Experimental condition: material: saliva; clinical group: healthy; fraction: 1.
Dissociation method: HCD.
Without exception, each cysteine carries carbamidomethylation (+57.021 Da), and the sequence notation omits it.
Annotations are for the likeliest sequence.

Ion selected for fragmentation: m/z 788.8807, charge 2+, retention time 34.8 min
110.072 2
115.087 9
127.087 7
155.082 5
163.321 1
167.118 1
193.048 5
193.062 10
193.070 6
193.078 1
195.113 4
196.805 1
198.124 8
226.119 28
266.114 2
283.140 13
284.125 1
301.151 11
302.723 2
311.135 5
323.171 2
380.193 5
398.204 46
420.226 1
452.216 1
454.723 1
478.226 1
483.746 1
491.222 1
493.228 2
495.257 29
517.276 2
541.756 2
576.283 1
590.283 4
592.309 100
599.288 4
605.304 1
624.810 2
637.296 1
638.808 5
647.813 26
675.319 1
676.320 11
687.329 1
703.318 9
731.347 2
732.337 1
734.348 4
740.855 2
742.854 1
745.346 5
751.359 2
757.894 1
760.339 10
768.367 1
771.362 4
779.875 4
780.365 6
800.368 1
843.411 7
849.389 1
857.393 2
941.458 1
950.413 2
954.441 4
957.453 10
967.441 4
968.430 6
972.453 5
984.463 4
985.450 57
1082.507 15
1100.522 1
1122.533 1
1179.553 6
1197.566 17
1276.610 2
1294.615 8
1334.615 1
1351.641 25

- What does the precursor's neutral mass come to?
  Applying (m/z − 1.00728) × 2 yields 1575.747 Da.

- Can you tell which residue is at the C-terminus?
  Glycine (G)

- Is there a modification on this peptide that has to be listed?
  Reportable modification: yes; deamidation on Q7.

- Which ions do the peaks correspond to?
  301.15	y3+
398.20	y4+
495.26	y5+
592.31	y6+
843.41	y9+
972.45	y10+
1100.52	y11+
1197.57	y12+
599.29	y12++
1294.62	y13+
647.81	y13++
1351.64	y14+
676.32	y14++
226.12	b2+
283.14	b3+
380.19	b4+
605.30	b6+
734.35	b7+
985.45	b10+
493.23	b10++
1082.51	b11+
541.76	b11++
1179.55	b12+
590.28	b12++
1276.61	b13+
638.81	b13++
687.33	b14++
751.36	b15++
284.13	y3-NH3+
478.23	y5-NH3+
1334.62	y14-NH3+
266.11	b3-NH3+
967.44	b10-H2O+
968.43	b10-NH3+
742.85	b15-NH3++
198.12	a2+
957.45	a10+
779.88	precursor-H2O++
780.37	precursor-NH3++
127.09	int GP-CO
155.08	int GP
167.12	int PP-CO
195.11	int PP
323.17	int PPQ
420.23	int PPPQ
452.22	int PPQQ[Deamidated]
517.28	int PPPPQ
110.07	immonium H

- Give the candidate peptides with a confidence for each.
  PQGPPQQ[Deamidated]GGHPPPPQG
Posterior probability: 99%
Also possible: none in contention

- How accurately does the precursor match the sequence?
  Theory gives m/z 788.8788; the error is then +2.4 ppm.

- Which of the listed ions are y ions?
  y3, y4, y5, y6, y9, y10, y11, y12, y13 and y14.

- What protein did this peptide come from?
  Salivary acidic proline-rich phosphoprotein 1/2 (PRH1, P02810), residues 91 to 106.